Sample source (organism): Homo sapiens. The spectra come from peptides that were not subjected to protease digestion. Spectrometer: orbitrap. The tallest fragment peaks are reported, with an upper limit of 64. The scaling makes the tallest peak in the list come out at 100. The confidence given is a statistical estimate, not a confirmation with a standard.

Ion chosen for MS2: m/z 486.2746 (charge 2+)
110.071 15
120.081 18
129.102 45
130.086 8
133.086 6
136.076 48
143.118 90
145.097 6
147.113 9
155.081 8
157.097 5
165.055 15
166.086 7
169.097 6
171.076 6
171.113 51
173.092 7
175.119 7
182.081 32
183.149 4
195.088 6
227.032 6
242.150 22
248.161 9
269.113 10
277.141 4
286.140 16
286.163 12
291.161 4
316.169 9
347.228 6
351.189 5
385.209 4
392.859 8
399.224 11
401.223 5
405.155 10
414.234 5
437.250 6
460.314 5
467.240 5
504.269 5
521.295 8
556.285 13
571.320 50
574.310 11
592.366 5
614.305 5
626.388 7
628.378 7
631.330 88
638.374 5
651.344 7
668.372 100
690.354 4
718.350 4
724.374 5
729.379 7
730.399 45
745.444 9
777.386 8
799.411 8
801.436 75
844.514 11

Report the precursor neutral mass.
Multiplying (m/z − 1.00728) by 2 gives a neutral mass of 970.535 Da.

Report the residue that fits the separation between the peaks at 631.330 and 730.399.
The spacing of 99.069 matches valine (V), whose residue mass is 99.068.

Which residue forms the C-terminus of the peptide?
The residue is tyrosine (Y).

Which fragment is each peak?
y(1) 182.081
y(3) 437.250
y(4) 574.310
y(5) 631.330
y(5)++ 316.169
y(6) 730.399
y(7) 801.436
y(7)++ 401.223
b(2) 171.113
b(3) 242.150
y(5)-NH3 614.305
a(2) 143.118
int(VG-CO) 129.102
int(VG) 157.097
int(GH) 195.088
int(GHR) 351.189
immonium H 110.071
immonium Y 136.076

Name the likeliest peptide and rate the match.
AVAVGHRVY 0.99

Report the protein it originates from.
Kelch domain-containing protein 3 (KLHDC3, Q9BQ90), residues 19 to 27.

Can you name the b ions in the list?
b2 and b3.